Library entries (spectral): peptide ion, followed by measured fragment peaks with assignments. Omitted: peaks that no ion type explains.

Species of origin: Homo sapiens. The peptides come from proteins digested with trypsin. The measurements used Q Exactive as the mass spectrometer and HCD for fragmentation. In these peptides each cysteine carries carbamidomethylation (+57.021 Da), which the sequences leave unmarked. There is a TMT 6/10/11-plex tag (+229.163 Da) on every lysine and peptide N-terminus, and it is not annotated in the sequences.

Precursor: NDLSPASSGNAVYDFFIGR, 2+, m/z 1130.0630
120.08 4 imm(F)
158.09 3 y1-NH3
175.12 9 y1
215.11 3 y2-NH3
230.17 24 whole tag
232.14 6 y2
256.13 2 int. SPA
267.15 3 int. FF-CO
295.14 6 int. FF
316.22 7 a1
328.20 5 y3-NH3
344.21 19 b1
345.22 5 y3
426.17 3 int. YDF
442.21 3 b2-NH3
459.24 100 b2
492.29 5 y4
514.23 2 int. PASSGN
544.33 7 a3
572.32 29 b3
631.36 9 a4
639.36 71 y5
641.35 7 b4-H2O
659.36 42 b4
754.39 4 y6
799.45 3 a6
827.45 9 b6
914.48 5 b7
917.45 5 y7
1016.52 3 y8
1087.56 5 y9
1121.06 4 precursor-H2O 2+
1172.58 5 b10
1201.60 2 y10
1243.61 6 b11
1258.62 6 y11
1342.68 4 b12
1345.65 7 y12
1432.69 7 y13
1503.73 4 y14
1582.77 3 y15-H2O
1583.77 3 y15-H2O 13C
1600.78 30 y15
1620.77 5 b14
1687.81 16 y16
1800.89 14 y17
1915.91 3 y18
Posterior probability: 0.99

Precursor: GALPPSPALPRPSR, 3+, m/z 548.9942
175.12 22 y1
230.17 80 whole tag
282.14 8 int. PPS
287.19 8 b1
306.68 5 y5 2+
330.23 13 a2
358.23 39 b2
359.20 6 y3
443.32 17 a3
447.27 13 y8 2+
471.31 100 b3
539.32 10 y10 2+
542.99 6 precursor-H2O 3+
543.33 7 precursor-NH3 3+
579.33 8 y11-NH3 2+
587.84 20 y11 2+
595.33 23 y5-NH3
612.36 8 y5
734.44 10 b6-H2O
752.45 9 b6
876.50 12 y8-NH3
1060.59 5 y10-NH3
1077.62 7 y10
Posterior probability: 0.99

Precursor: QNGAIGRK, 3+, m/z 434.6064
230.17 100 whole tag
243.11 6 int. NGA
295.20 2 y3 2+
330.23 7 a1
358.23 22 b1
376.28 37 y1
415.77 2 y6 2+
428.94 2 precursor-NH3 3+
429.27 2 precursor-NH3 3+ 13C
463.77 5 b7 2+
472.27 13 b2
501.30 4 a3
515.35 5 y2-NH3
529.29 39 b3
572.37 34 y3-NH3
600.33 39 b4
685.46 7 y4-NH3
713.41 7 b5
770.44 2 b6
813.51 2 y6-NH3
830.54 2 y6
927.55 5 y7-NH3
944.59 5 y7
Posterior probability: 0.99

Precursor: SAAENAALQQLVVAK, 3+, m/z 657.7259
157.13 4 int. AL-CO
185.13 4 int. AL
214.16 5 int. LQ-CO
226.08 3 int. EN-H2O
230.17 31 whole tag
242.15 17 int. LQ
244.09 3 int. EN
257.12 17 int. QQ
313.19 3 int. ALQ
317.20 3 b1
341.22 4 int. QLV
370.21 9 int. LQQ
376.28 48 y1
388.24 8 b2
447.31 70 y2
459.28 21 b3
546.38 72 y3
560.33 3 a4
588.32 29 b4
645.45 53 y4
674.37 4 a5
702.36 54 b5
745.41 10 a6
758.53 22 y5
773.40 58 b6
816.44 8 a7
827.41 6 b7-NH3
844.44 100 b7
869.57 3 y6-NH3
886.59 7 y6
929.53 4 a8
957.52 32 b8
1085.58 11 b9
1213.63 3 b10
Posterior probability: 0.99

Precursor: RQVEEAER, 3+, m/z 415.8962
158.09 20 y1-NH3
175.12 100 y1
193.64 17 b1 2+
201.09 5 int. EA
230.17 29 whole tag
249.15 14 b2-NH3 2+
257.67 11 b2 2+
286.15 5 y2-H2O
287.14 10 y2-NH3
304.16 11 y2
371.72 31 b4 2+
375.20 47 y3
386.27 23 b1
427.24 4 b5-H2O 2+
436.25 63 b5 2+
471.76 24 b6 2+
486.23 15 y4-H2O
497.30 69 b2-NH3
504.24 41 y4
536.28 17 b7 2+
596.37 16 b3-NH3
615.27 20 y5-H2O
633.28 38 y5
725.41 16 b4-NH3
732.35 6 y6
860.41 12 y7
871.48 13 b5
Posterior probability: 0.99